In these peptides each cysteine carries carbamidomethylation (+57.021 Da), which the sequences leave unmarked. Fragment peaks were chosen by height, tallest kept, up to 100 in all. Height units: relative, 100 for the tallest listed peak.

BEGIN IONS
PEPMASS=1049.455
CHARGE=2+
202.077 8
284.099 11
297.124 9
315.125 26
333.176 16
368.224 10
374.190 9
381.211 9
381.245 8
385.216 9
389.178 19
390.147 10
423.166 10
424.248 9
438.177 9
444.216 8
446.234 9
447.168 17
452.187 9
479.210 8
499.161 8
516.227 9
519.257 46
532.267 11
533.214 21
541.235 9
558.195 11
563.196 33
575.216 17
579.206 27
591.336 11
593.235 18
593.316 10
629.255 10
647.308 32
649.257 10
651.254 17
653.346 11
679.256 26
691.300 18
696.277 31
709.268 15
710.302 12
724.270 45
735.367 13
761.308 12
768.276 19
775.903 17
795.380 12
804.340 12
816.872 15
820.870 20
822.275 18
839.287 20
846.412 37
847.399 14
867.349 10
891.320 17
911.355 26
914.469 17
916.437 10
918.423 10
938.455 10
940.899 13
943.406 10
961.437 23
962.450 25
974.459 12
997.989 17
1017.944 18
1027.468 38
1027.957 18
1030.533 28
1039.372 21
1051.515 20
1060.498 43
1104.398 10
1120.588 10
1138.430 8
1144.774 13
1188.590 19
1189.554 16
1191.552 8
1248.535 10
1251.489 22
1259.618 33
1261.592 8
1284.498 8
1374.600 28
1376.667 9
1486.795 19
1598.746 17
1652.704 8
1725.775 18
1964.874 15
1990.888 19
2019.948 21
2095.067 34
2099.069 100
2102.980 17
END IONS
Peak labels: y3 +ADK (333.18); y4 +W (519.26); y5 +Q (647.31); y7 +AQ (846.41); y8 +N(deam) (961.44); y9 +V (1060.50); y11 +AQ (1259.62); b3 +MEW (447.17); b5 +NY (724.27); b6 +D (839.29); b6-NH3 (822.28); a5 (696.28)
Call: MEWNYDAQVN(deam)AQQWADK
Posterior probability: 90%
Also possible: MEWNYDAQVNAQ(deam)QWADK, probability 10%
These differ only in where the modification sits.
PTMs: deamidation on N10
Explained intensity: 21%
Bonds covered: 9 of 16
Protein: Cysteine-rich secretory protein 1 (Crisp1, Q03401)
Position in protein: 63-79
Species: Mus musculus
Measured neutral mass: 2096.895 Da
Order taken from the database: M1-W3, N4-Y5, A7-Q8, A11-Q12, A15-K17

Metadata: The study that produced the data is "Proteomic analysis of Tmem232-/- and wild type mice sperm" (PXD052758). Source species: Mus musculus. Experimental condition: material: sperm from caudal epididymis; time: 8 weeks old; multiplexed genotypes: Tmem232 knockout and wild type. The digestion used trypsin. MS used: timsTOF Pro. These are deconvoluted peaks, so an ion of higher charge, the precursor included, can appear at its 1+ m/z.